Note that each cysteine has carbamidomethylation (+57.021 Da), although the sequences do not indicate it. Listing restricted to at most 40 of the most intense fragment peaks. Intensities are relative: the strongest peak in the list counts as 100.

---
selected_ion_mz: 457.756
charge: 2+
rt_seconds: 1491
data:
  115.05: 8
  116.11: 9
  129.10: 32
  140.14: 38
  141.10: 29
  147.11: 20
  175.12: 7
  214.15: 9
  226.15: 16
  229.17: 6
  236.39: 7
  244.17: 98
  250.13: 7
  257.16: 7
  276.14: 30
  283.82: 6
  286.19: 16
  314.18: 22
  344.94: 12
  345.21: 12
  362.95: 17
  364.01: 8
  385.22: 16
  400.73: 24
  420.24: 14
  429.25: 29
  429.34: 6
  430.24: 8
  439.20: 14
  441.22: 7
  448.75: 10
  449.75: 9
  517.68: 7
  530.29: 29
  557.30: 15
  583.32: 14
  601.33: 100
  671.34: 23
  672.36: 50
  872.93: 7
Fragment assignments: 601.33 [y7], 244.17 [y2], 672.36 [y8], 129.10 [y1-18], 530.29 [y6], 671.34 [b7], 314.18 [b2], 147.11 [y1], 385.22 [b3], 286.19 [a2], 226.15 [y2-18], 583.32 [y7-18], 345.21 [y3], 448.75 [parent-18^2], 115.05 [int GG], 250.13 [b5^2]
What it could be:
1) K[GG]AAGGATPK - 99%
Elemental formula: C38H67N13O13 | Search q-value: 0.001 | Protein match: Histone H1.2 (H1-2, P16403) | Protein's organism: Homo sapiens

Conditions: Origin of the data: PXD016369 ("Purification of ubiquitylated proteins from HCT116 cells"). Origin (species): Homo sapiens. Sample details: strain: HCT116; material: cells; health: colon carcinoma; treatment: untreated; dose: 0 M; time: 0 min; extract: di-Gly peptide enrichment of TUBE-captured ubiquitylated proteins. Protease used: trypsin. Acquired on Q Exactive.